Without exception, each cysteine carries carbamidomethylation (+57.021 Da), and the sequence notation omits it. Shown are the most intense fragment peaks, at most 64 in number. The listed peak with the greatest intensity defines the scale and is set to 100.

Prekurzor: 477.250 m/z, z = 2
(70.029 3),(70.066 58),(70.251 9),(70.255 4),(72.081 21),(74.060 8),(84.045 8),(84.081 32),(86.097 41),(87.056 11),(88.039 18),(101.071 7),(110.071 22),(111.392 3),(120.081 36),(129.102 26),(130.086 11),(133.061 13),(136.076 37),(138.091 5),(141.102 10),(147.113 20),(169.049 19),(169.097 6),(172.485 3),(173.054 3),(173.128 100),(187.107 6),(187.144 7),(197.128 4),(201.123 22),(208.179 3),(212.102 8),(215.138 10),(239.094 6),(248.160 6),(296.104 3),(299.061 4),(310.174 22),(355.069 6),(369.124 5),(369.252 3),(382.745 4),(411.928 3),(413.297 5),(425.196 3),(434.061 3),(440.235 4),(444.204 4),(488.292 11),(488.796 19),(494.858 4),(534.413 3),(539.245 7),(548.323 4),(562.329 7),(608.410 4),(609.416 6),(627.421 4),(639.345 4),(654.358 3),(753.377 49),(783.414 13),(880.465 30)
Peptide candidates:
1) TVTLNDYK | fairly high, 95%
Mods: none; Chemical formula: C42H68N10O15; Monoisotopic mass: 952.4866 Da; Matched intensity: 53%; Backbone bonds with an ion: 4 of 7; Protein's organism: Flavobacterium johnsoniae; Observed mass: 952.485 Da; Stretches of unproven order: T1-V2, T3-L4, N5-D6
Assignments:
(70.029 3) ?,(70.066 58) ?,(70.251 9) ?,(70.255 4) ?,(72.081 21) imm(V),(74.060 8) a1,(84.045 8) ?,(84.081 32) imm(K-NH3),(86.097 41) imm(L/I),(87.056 11) imm(N),(88.039 18) imm(D),(101.071 7) ?,(110.071 22) ?,(111.392 3) ?,(120.081 36) ?,(129.102 26) y1-H2O,(130.086 11) y1-NH3,(133.061 13) ?,(136.076 37) imm(Y),(138.091 5) ?,(141.102 10) ?,(147.113 20) y1,(169.049 19) ?,(169.097 6) ?,(172.485 3) ?,(173.054 3) ?,(173.128 100) a2,(187.107 6) ?,(187.144 7) int(TL-CO),(197.128 4) int(TL-H2O),(201.123 22) b2,(208.179 3) ?,(212.102 8) ?,(215.138 10) int(TL),(239.094 6) ?,(248.160 6) ?,(296.104 3) ?,(299.061 4) ?,(310.174 22) y2,(355.069 6) ?,(369.124 5) ?,(369.252 3) ?,(382.745 4) ?,(411.928 3) ?,(413.297 5) ?,(425.196 3) ?,(434.061 3) ?,(440.235 4) ?,(444.204 4) ?,(488.292 11) ?,(488.796 19) ?,(494.858 4) ?,(534.413 3) ?,(539.245 7) y4,(548.323 4) ?,(562.329 7) ?,(608.410 4) ?,(609.416 6) ?,(627.421 4) ?,(639.345 4) ?,(654.358 3) ?,(753.377 49) y6,(783.414 13) ?,(880.465 30) ?

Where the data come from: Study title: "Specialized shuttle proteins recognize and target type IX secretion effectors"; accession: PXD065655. Biological source: Flavobacterium johnsoniae. Cells cross-linked with DSSO, lysed in DDM, anti-GFP agarose pull-down, short SDS-PAGE stacking, in-gel trypsin digest; nanoLC C18 50 cm, Q Exactive Plus, data-dependent top-10 HCD, label-free quantification. Experimental condition: strain: CJ1827 (streptomycin-resistant derivative of ATCC 17061); material: cell lysate; medium: Casitone Yeast Extract (CYE); extract: anti-GFP co-immunoprecipitation after DSSO cross-linking. Cleavage enzyme: trypsin. The spectra were recorded on Q Exactive Plus. Where isotope peaks gave a fragment's charge, it was converted to its singly charged m/z.